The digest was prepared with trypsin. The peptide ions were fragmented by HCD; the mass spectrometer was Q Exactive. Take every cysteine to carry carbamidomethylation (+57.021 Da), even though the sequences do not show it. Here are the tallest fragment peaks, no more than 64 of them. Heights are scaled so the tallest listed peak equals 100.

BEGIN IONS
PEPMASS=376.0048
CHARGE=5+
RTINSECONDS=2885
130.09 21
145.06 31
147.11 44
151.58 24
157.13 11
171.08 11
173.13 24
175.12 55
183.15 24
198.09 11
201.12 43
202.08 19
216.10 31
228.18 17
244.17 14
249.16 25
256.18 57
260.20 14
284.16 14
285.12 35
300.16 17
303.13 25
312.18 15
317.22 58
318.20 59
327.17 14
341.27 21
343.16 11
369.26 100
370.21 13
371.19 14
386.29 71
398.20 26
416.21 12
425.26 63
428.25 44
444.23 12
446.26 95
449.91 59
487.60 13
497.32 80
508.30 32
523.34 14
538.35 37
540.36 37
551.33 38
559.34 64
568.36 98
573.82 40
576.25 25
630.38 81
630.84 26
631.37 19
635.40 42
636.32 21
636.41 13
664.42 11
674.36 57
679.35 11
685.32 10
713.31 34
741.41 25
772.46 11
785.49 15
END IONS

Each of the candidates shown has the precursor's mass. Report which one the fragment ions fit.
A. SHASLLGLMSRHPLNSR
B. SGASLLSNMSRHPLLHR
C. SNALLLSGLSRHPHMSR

B, SGASLLSNMSRHPLLHR. Tally of matched b and y ions: 1 for A, 17 for B and 2 for C.

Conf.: very strong
Annotation: y1 = 175.12, y2 = 312.18, y3 = 425.26, y4 = 538.35, y5 = 635.40, y5²⁺ = 318.20, y6 = 772.46, y8²⁺ = 508.30, y9²⁺ = 573.82, y10²⁺ = 630.84, y11²⁺ = 674.36, y11³⁺ = 449.91, y12³⁺ = 487.60, b2 = 145.06, b3 = 216.10, b4 = 303.13, b5 = 416.21, b3-H2O = 198.09, b4-H2O = 285.12, b5-H2O = 398.20, int(LLSN) = 428.25